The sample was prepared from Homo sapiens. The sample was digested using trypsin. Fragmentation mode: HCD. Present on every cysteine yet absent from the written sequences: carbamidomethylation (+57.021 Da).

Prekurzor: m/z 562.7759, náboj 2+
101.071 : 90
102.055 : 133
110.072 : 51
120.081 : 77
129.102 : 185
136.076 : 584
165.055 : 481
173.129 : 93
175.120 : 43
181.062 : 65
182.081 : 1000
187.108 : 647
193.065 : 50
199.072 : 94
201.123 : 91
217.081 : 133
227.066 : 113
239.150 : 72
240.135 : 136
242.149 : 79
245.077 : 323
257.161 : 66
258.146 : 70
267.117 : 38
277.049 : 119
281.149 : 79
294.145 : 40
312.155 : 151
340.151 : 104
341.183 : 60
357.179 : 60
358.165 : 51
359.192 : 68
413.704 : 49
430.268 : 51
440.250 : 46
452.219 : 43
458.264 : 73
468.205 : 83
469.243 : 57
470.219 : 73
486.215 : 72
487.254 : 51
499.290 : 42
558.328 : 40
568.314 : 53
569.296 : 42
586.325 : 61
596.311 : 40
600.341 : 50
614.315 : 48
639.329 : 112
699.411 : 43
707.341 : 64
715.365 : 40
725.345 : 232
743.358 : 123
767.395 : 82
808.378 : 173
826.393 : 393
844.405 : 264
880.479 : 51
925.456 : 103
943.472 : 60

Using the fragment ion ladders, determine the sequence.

With m/z 562.7759 and charge 2+, the precursor has a neutral mass of 1123.537 Da.

y-ion ladder, read starting at the C-terminus, from H2O plus a proton (19.018):
y1 182.081: +163.063 = Y
y2 281.149: +99.068 = V
y ion 639.329: +358.180 = an unread stretch
y ion 767.395: +128.066 = Q
y ion 880.479: +113.084 = L/I
The gap from the last y ion to the whole peptide (MH+) is 244.07, which corresponds to possibly D + E

The b-ion series, read from the N-terminus, with a start of 1.007 (one proton):
b2 245.077: +244.070 = possibly D + E, or M(+15.99) + P
b4 486.215: +241.138 = possibly L/I + Q
b5 614.315: +128.100 = K
b6 743.358: +129.043 = E
b7 844.405: +101.047 = T
b8 943.472: +99.067 = V
Difference between MH+ less water and the last b ion: 163.06 = Y

Together the steps give <gap 244.070>LQKETVY, with each open stretch written as its mass. Read L as L or I.

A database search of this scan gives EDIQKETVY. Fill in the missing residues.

244.070 Da is ED, whose residues add up to 244.070.
Peptide mass: 1123.540 Da (calculated).

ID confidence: 99%
Labelled peaks: 101.071 (immonium Q), 102.055 (a1), 136.076 (immonium Y), 173.129 (internal-TV-CO), 182.081 (y1), 201.123 (internal-TV), 217.081 (a2), 227.066 (b2-H2O), 240.135 (internal-KE-H2O), 242.149 (internal-IQ), 245.077 (b2), 257.161 (internal-QK), 258.146 (internal-KE), 281.149 (y2), 340.151 (b3-H2O), 341.183 (internal-KET-H2O), 357.179 (internal-DIQ), 359.192 (internal-KET), 413.704 (b7-H2O++), 458.264 (internal-KETV), 468.205 (b4-H2O), 486.215 (b4), 487.254 (internal-QKET), 499.290 (internal-IQKE), 614.315 (b5), 639.329 (y5), 715.365 (a6), 725.345 (b6-H2O), 743.358 (b6), 767.395 (y6), 826.393 (b7-H2O), 844.405 (b7), 880.479 (y7), 925.456 (b8-H2O), 943.472 (b8)